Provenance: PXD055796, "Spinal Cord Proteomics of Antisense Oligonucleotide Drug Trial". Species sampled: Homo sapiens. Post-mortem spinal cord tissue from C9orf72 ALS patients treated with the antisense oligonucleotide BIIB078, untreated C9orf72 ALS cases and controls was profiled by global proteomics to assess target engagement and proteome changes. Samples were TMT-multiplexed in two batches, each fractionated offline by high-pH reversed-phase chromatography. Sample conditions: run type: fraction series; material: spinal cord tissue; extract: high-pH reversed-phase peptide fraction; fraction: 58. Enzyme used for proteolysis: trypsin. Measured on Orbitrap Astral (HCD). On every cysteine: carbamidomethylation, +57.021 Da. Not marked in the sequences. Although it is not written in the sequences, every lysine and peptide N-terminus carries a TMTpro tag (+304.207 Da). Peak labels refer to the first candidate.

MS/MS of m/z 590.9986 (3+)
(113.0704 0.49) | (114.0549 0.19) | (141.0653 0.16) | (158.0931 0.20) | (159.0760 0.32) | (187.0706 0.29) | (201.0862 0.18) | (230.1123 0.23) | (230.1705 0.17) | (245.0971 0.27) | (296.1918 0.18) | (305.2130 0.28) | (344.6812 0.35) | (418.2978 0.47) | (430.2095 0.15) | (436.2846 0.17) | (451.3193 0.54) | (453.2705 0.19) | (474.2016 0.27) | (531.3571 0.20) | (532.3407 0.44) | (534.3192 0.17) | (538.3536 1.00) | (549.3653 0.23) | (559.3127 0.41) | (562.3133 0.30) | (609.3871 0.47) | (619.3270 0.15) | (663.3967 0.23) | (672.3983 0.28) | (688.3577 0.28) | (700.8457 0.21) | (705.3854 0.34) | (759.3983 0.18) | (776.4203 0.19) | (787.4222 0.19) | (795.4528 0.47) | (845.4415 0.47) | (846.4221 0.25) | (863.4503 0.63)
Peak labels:
451.3193  y1
538.3536  y2
609.3871  y3
795.4528  y5
705.3854  b3
776.4203  b4
863.4503  b5
296.1918  y3-H2O 2+
559.3127  b2-NH3
688.3577  b3-NH3
344.6812  b3-NH3 2+
759.3983  b4-NH3
845.4415  b5-H2O
846.4221  b5-NH3
141.0653  int. AS-H2O
159.0760  int. AS
187.0706  int. GE
201.0862  int. EA
305.2130  intact tag
Likeliest peptide: N(deam)REASLGEASK
Estimated confidence: possible, 55%
Runners-up: NR(cit)EASLGEASK (unlikely, 35%)
Same sequence; the site is what is uncertain.
Source protein: Spectrin beta chain, non-erythrocytic 1 (SPTBN1, Q01082) | Protein positions: 1053-1063 | Organism: Homo sapiens